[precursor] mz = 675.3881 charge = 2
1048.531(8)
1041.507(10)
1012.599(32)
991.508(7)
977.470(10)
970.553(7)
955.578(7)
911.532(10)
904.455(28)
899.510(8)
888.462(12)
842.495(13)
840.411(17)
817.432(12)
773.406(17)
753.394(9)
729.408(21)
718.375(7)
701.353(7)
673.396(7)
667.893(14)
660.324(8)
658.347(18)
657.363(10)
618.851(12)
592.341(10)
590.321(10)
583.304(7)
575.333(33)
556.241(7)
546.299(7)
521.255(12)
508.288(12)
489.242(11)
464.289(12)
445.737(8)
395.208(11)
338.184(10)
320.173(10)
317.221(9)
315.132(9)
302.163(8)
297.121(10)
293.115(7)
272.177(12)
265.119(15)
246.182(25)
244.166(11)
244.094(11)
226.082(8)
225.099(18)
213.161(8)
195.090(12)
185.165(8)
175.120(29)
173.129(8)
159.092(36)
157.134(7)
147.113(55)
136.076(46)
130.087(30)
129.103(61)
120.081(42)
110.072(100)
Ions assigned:
110.072: imm H
120.081: imm F
129.103: y_1-H2O+
130.087: y_1-NH3+
147.113: y_1+
173.129: a_2+
195.090: internal HG
225.099: internal SH
317.221: y_3+
320.173: b_3-H2O+
338.184: b_3+
395.208: b_4+
464.289: y_4+
508.288: b_5+
575.333: y_10++
618.851: y_11++
729.408: y_6+
842.495: y_7+
955.578: y_8+
1012.599: y_9+
Candidate sequences:
#1 ISHGLIHQFGIK (prob. 0.99)
Modifications: none; Precursor error: +0.1 ppm; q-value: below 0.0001

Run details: The peptides result from digestion with trypsin. Fragmentation type: HCD.